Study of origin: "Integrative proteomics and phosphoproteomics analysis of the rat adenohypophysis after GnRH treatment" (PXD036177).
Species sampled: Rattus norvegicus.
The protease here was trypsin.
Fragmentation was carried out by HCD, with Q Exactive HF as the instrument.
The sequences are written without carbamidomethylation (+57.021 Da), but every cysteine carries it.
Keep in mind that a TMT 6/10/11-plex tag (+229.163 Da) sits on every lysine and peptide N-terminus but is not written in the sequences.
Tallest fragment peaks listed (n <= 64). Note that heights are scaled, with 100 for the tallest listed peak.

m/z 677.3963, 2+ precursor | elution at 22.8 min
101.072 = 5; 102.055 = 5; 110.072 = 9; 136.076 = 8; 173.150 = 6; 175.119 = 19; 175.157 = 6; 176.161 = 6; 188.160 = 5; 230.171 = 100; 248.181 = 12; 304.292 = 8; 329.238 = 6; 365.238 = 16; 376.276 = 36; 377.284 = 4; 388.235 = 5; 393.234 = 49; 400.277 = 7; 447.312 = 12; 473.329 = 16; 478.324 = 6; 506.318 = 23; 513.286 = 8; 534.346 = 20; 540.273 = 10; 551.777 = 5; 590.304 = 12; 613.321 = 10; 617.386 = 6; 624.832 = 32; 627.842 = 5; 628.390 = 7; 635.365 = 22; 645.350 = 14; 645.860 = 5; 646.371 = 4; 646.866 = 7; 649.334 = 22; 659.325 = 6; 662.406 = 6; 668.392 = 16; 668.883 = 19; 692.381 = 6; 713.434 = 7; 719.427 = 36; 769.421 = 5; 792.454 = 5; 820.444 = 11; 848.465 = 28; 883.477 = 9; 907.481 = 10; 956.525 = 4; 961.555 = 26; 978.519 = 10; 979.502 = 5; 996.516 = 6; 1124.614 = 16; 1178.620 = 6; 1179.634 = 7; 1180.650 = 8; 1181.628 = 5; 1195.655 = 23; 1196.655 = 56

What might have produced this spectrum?
YIEGQSAK
Confidence: confident, 99%

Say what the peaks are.
cleaved tag 230.171, b1 393.234, y1 376.276, y5 719.427, y6 848.465, y7 961.555, b2 506.318, b3 635.365, y3 534.346, p-NH3(2+) 668.883, p-H2O(2+) 668.392, a1 365.238, y2 447.312, b5 820.444, b6 907.481, b7 978.519, Imm-Y 136.076, y4 662.406, a2 478.324, b4 692.381, Imm-E 102.055, Imm-Q 101.072